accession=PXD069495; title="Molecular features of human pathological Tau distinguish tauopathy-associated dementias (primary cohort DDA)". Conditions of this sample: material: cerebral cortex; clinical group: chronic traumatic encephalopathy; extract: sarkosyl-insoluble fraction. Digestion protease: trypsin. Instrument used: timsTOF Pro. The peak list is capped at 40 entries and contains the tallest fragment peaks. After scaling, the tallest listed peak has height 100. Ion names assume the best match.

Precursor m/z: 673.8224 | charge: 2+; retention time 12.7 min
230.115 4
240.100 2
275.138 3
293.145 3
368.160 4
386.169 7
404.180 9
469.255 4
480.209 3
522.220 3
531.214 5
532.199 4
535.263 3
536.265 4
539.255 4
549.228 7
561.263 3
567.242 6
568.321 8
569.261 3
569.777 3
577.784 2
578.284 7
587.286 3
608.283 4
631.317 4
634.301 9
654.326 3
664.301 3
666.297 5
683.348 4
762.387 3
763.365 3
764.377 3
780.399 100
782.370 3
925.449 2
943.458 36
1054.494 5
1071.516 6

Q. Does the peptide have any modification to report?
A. The answer is no.

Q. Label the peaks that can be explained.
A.
y(4) 469.255
y(5) +V 568.321
y(6) +D 683.348
y(7) +P 780.399
y(8) +Y 943.458
y(9) +Q 1071.516
y(9)++ 536.265
b(4) 404.180
b(5) +Y 567.242
b(6) +P 664.301
y(7)-H2O 762.387
y(7)-NH3 763.365
y(8)-H2O 925.449
y(9)-NH3 1054.494
y(10)-H2O++ 577.784
y(10)-NH3++ 578.284
b(4)-H2O 386.169
b(5)-H2O 549.228
int(TQ) 230.115
int(STQY) 480.209

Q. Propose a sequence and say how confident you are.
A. SSTQYPDVNHAK
Confidence: near certain, 99%
Runners-up: none

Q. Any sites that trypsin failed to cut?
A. No missed cleavages.